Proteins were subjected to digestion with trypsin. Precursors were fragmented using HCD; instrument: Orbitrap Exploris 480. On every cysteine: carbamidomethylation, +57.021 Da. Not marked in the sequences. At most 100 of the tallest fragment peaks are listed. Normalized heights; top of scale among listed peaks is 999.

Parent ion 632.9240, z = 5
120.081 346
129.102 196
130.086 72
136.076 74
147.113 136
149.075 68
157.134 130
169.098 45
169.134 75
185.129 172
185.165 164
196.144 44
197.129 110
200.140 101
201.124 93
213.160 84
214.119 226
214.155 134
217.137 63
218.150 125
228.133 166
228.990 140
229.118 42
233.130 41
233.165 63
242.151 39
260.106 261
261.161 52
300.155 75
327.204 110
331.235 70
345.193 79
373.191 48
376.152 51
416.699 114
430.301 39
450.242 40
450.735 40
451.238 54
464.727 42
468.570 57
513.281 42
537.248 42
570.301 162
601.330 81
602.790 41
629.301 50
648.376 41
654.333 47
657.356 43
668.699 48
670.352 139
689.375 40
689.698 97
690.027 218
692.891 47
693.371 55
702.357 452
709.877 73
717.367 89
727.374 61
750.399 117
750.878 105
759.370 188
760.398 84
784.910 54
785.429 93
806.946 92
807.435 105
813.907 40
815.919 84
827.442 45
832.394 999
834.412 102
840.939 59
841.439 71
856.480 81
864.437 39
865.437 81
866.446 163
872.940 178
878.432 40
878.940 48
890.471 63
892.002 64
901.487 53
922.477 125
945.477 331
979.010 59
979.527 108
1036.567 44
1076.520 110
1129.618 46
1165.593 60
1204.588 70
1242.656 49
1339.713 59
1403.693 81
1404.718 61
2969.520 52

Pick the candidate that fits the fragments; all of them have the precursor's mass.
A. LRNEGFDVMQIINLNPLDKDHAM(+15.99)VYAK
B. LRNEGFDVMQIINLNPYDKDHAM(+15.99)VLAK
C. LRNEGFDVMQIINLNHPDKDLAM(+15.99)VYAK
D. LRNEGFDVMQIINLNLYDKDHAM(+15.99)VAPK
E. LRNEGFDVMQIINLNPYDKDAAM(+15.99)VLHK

The answer is B. Matches among the b and y ions: 14 for A, 19 for B, 14 for C, 13 for D and 15 for E.

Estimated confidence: high
Ions assigned:
120.081 → immonium F
129.102 → y1-H2O
130.086 → y1-NH3
136.076 → immonium Y
147.113 → y1
200.140 → y2-H2O
201.124 → y2-NH3
218.150 → y2
331.235 → y3
373.191 → internal-MQI
376.152 → internal-PYD
416.699 → b7 2+
430.301 → y4
450.735 → y8 2+
468.570 → y12 3+
513.281 → b4
570.301 → b5
648.376 → y6
670.352 → y12-CH4SO 2+
689.375 → a6
702.357 → y12 2+
717.367 → b6
727.374 → y13-CH4SO 2+
759.370 → y13 2+
785.429 → y7
813.907 → b14-NH3 2+
815.919 → y14 2+
832.394 → b7
840.939 → y15-CH4SO 2+
841.439 → y15-CH4SO 2+ isotope
864.437 → y22 3+
872.940 → y15 2+
1242.656 → y11-CH4SO
1403.693 → y12